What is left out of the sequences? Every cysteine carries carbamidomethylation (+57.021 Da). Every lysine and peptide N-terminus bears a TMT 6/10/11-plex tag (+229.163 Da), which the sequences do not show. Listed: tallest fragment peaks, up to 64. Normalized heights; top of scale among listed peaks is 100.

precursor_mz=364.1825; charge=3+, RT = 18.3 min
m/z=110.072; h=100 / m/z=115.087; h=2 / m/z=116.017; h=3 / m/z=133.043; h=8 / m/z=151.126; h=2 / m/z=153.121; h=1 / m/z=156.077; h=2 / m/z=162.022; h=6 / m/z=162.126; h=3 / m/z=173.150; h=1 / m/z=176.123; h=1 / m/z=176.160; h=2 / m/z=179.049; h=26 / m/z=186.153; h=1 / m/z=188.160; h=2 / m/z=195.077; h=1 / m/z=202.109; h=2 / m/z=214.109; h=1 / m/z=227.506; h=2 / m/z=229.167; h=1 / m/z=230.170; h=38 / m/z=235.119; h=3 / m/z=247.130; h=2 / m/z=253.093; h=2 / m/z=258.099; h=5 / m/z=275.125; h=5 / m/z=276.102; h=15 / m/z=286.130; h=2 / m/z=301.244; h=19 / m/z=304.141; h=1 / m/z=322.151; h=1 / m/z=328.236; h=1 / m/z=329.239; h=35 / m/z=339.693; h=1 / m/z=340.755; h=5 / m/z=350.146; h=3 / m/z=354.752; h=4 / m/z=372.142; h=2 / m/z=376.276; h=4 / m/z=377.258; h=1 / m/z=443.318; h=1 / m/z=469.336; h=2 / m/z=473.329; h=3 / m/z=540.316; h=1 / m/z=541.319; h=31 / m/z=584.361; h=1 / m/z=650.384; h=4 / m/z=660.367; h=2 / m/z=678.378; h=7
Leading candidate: VPDHHPC 0.99
Chemical formula: C44[13C]4H72N13[15N]O13S
Mass error: +2.6 ppm
Explained intensity: 82%
Protein match: T-complex protein 1 subunit beta (Cct2, P80314)
Position in protein: 529-535
Organism: Mus musculus
Peak annotations:
H immonium 110.072
C(cam) immonium 133.043
y1 179.049
whole tag 230.170
internal HP 235.119
internal HH-CO 247.130
internal DH 253.093
internal HH 275.125
y2 276.102
a1 301.244
b1 329.239
b4^2 339.693
internal PDH 350.146
b3 541.319
a4 650.384
b4-H2O 660.367
b4 678.378

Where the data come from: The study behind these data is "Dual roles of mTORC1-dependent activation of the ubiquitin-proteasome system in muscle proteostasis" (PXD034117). The sample was prepared from Mus musculus. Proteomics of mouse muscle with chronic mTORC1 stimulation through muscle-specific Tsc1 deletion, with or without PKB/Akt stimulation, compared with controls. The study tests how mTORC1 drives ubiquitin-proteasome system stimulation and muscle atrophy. Recorded for this sample: material: skeletal muscle. Digestion of the proteins employed trypsin. Instrument = Q Exactive HF.